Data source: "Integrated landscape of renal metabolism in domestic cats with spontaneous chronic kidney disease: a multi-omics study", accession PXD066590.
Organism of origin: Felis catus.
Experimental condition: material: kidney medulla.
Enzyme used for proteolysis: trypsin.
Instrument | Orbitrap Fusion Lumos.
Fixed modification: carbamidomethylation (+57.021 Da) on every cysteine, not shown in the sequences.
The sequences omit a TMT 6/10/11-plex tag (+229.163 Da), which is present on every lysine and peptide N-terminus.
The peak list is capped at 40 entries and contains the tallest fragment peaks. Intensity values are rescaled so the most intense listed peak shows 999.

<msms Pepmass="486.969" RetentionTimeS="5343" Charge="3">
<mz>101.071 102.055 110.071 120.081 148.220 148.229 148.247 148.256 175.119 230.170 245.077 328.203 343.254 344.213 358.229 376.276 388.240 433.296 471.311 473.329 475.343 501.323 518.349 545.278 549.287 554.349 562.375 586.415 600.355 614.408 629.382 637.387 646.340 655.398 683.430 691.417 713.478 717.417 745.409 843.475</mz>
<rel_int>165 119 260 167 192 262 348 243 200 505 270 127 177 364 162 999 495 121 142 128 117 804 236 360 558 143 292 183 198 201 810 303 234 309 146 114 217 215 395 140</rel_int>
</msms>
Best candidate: NPLTLESVK - very high, 99%
Chemical formula: C60[13C]8H117N13[15N]2O19; Calculated mass: 1457.8859 Da; Bonds covered: 7 of 8; Protein: Phosphoglucomutase 2 (PGM2, A0ABI7YVM4); Location: 28-36; Organism: Felis catus; Order taken from the database: P2-L3
Peaks accounted for: 102.055 imm(E), 230.170 intact tag, 344.213 b(1), 376.276 y(1), 475.343 y(2), 554.349 b(3), 562.375 y(3), 637.387 b(4)-18, 655.398 b(4), 691.417 y(4)